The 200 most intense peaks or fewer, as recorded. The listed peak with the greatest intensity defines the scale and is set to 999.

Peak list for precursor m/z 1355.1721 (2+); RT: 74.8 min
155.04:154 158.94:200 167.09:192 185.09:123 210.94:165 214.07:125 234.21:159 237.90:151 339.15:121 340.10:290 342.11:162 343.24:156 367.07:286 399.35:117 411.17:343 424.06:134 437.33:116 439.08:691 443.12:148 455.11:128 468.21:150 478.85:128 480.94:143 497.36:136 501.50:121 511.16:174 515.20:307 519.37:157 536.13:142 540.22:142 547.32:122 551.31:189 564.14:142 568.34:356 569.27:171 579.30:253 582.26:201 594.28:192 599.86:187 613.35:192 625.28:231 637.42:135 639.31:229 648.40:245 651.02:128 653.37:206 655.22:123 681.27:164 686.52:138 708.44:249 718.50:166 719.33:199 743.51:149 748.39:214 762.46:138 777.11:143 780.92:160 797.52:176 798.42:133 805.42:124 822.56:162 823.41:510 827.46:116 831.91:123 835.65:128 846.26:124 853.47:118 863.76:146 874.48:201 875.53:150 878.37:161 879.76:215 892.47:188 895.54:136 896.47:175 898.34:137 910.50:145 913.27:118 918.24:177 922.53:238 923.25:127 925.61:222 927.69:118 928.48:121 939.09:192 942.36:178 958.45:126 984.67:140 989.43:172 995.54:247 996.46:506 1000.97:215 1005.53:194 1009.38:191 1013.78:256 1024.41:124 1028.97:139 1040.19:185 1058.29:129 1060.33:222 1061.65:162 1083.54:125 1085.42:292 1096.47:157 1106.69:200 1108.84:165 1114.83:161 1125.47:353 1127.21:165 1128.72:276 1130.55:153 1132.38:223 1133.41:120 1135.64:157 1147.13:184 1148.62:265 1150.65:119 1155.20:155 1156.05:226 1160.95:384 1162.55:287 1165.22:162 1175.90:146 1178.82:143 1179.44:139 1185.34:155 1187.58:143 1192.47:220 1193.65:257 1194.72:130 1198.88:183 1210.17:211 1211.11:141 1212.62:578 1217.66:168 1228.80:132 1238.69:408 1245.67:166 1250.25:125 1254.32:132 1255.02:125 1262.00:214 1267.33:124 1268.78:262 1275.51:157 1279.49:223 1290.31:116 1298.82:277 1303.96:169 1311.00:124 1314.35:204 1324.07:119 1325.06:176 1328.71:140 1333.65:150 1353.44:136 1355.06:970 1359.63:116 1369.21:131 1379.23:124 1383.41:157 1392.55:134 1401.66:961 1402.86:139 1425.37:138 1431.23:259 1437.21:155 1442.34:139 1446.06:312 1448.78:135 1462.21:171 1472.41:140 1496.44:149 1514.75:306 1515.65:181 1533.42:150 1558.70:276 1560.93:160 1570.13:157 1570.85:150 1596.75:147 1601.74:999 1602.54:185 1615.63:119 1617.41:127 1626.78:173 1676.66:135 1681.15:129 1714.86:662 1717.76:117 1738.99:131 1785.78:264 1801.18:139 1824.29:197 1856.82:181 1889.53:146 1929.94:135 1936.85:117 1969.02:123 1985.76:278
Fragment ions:
185.09	y(1)
547.32	y(5)
648.40	y(6)
719.33	y(7)
996.46	y(9)
1125.47	y(10)
1238.69	y(11)
1401.66	y(12)
1514.75	y(13)
1601.74	y(14)
1714.86	y(15)
1212.62	y(24)++
497.36	b(6)
625.28	b(8)
853.47	b(10)
995.54	b(12)
167.09	y(1)-H2O
896.47	a(11)
1515.65	y(13) 13C
Shortlist:
* SVVPGGGAVEAALSIYLENYATSMGSR[Label:13C(6)15N(4)] [confident]
Chemical formula: C111[13C]6H187N27[15N]4O40S
Calculated monoisotopic mass: 2708.3355 Da
Precursor mass error: -2.2 ppm
Bond coverage: 15 of 26
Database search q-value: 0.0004
From protein: T-complex protein 1 subunit alpha (TCP1, P17987)
Neutral mass: 2708.330 Da
Order not fixed by the main ion series: S1-V3, P4-G6, G7-A8, V9-E10, N19-Y20, S23-S26

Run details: The analysed material came from Homo sapiens. Sample details: strain: HEK293 Flp-In T-REx; material: whole cell lysate; medium: SILAC DMEM high glucose with 10% dialyzed FBS; time: 72 h after siRNA transfection; silac mix: TRABD siRNA versus non-targeting siRNA. Protease for the digest: trypsin. Fragment spectra were generated by HCD and measured on Orbitrap Ascend. Fragments were measured at unit resolution, so match them within 0.5 m/z.